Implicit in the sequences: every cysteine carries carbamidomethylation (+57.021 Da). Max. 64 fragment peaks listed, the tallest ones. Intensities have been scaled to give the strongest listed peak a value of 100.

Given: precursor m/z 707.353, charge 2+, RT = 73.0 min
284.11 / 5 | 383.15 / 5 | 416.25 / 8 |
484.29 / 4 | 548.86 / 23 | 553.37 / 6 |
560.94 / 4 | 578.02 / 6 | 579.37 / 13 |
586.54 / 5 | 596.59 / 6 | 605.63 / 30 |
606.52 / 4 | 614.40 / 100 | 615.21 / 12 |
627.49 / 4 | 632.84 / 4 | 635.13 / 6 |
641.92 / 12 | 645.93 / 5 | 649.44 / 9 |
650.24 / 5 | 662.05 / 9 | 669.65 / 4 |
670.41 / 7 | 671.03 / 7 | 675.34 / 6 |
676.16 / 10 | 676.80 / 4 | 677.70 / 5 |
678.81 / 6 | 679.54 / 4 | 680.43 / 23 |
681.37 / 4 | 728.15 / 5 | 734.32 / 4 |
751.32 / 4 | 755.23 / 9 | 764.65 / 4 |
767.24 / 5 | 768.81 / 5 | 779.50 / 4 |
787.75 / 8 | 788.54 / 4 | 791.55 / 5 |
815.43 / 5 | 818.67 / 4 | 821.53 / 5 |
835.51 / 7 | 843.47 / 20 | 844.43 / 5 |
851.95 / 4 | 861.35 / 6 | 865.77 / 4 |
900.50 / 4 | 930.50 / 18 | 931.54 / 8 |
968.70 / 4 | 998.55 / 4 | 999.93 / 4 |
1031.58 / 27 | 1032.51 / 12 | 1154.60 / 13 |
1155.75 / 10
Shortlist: {"DAPVTSYTYRQI": "high, 99%"}
Modified residues: none
Theoretical neutral mass: 1412.6936 Da
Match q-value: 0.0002
Species: Schizosaccharomyces pombe
Observed mass: 1412.691 Da
Order not shown by the fragments: D1-A2
Peak identities:
284.11 / 5 b3 | 383.15 / 5 b4 | 416.25 / 8 y3 |
484.29 / 4 b5 | 548.86 / 23 ? | 553.37 / 6 b6-18 |
560.94 / 4 ? | 578.02 / 6 ? | 579.37 / 13 y4 |
586.54 / 5 ? | 596.59 / 6 ? | 605.63 / 30 y10-18^2 |
606.52 / 4 ? | 614.40 / 100 y10^2 | 615.21 / 12 ? |
627.49 / 4 ? | 632.84 / 4 ? | 635.13 / 6 ? |
641.92 / 12 b11^2 | 645.93 / 5 ? | 649.44 / 9 ? |
650.24 / 5 ? | 662.05 / 9 ? | 669.65 / 4 ? |
670.41 / 7 ? | 671.03 / 7 ? | 675.34 / 6 ? |
676.16 / 10 ? | 676.80 / 4 ? | 677.70 / 5 ? |
678.81 / 6 ? | 679.54 / 4 ? | 680.43 / 23 y5 |
681.37 / 4 y5 isotope | 728.15 / 5 ? | 734.32 / 4 b7 |
751.32 / 4 ? | 755.23 / 9 ? | 764.65 / 4 ? |
767.24 / 5 ? | 768.81 / 5 ? | 779.50 / 4 ? |
787.75 / 8 ? | 788.54 / 4 ? | 791.55 / 5 ? |
815.43 / 5 ? | 818.67 / 4 ? | 821.53 / 5 ? |
835.51 / 7 b8 | 843.47 / 20 y6 | 844.43 / 5 y6 isotope |
851.95 / 4 ? | 861.35 / 6 ? | 865.77 / 4 ? |
900.50 / 4 ? | 930.50 / 18 y7 | 931.54 / 8 y7 isotope |
968.70 / 4 ? | 998.55 / 4 b9 | 999.93 / 4 ? |
1031.58 / 27 y8 | 1032.51 / 12 y8 isotope | 1154.60 / 13 b10 |
1155.75 / 10 b10 isotope

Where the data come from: Source species: Schizosaccharomyces pombe OY26. The peptides result from digestion with Asp-N. Precursors were fragmented using CID; instrument: LTQ Orbitrap Elite. Low-resolution MS/MS; allow 0.5 m/z on fragment masses.